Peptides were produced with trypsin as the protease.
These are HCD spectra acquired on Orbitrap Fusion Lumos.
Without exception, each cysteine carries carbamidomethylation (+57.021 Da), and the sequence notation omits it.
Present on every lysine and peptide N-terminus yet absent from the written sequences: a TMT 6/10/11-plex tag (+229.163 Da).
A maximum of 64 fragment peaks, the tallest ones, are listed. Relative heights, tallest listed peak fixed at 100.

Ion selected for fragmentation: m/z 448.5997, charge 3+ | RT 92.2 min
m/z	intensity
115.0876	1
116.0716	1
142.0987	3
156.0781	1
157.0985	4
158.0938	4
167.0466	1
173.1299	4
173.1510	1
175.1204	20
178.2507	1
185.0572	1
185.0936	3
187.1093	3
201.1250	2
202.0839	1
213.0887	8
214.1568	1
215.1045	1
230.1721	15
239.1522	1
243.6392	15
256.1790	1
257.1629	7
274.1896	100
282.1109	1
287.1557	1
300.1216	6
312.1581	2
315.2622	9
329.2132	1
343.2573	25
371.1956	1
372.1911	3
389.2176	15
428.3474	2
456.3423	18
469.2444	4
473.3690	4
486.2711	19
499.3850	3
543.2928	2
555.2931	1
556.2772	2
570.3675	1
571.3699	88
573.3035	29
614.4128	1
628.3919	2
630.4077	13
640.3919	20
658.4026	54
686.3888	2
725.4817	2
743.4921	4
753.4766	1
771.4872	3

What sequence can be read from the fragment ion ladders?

Converting the precursor at m/z 448.5997 (3+) to neutral mass gives 1342.777 Da.

Series: y; read from: C-terminus; start: water plus a proton (19.018):
y1 175.1204: +156.1026 = R
y2 274.1896: +99.0692 = V
y3 389.2176: +115.0280 = D
y4 486.2711: +97.0535 = P
y5 573.3035: +87.0324 = S
y6 686.3888: +113.0853 = L/I
How far from the last y ion to MH+? 657.40 = residues not identified by this step

The b ladder begins at 1.007 (a proton) and is read from the N-terminus:
b1 343.2573: +342.2500 = L/I with the terminal +229.16
b2 456.3423: +113.0850 = L/I
b3 571.3699: +115.0276 = D
b4 658.4026: +87.0327 = S
b5 771.4872: +113.0846 = L/I

The sequence assigned to this spectrum is LLDSISPDVR, and its computed mass is 1342.766 Da. The masses do not tell L from I, so that choice is not read from the ladders.

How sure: very strong, 99%
Explained peaks:
m/z 274.19: y2
m/z 571.37: b3
m/z 658.40: b4
m/z 573.30: y5
m/z 343.26: b1
m/z 640.39: b4-H2O
m/z 175.12: y1
m/z 486.27: y4
m/z 456.34: b2
m/z 230.17: tag ion
m/z 389.22: y3
m/z 243.64: y4^2
m/z 630.41: a4
m/z 315.26: a1
m/z 213.09: internal PD
m/z 257.16: y2-NH3
m/z 300.12: internal SPD
m/z 158.09: y1-NH3
m/z 743.49: a5
m/z 469.24: y4-NH3
m/z 157.10: internal SP-CO
m/z 173.13: internal SI-CO
m/z 185.09: internal SP
m/z 372.19: y3-NH3
m/z 771.49: b5
m/z 187.11: internal DV-CO
m/z 428.35: a2
m/z 556.28: y5-NH3
m/z 686.39: y6
m/z 201.13: internal SI
m/z 312.16: internal PDV
m/z 753.48: b5-H2O
m/z 215.10: internal DV
m/z 282.11: internal SPD-H2O
m/z 287.16: y5^2
m/z 256.18: y2-H2O
m/z 555.29: y5-H2O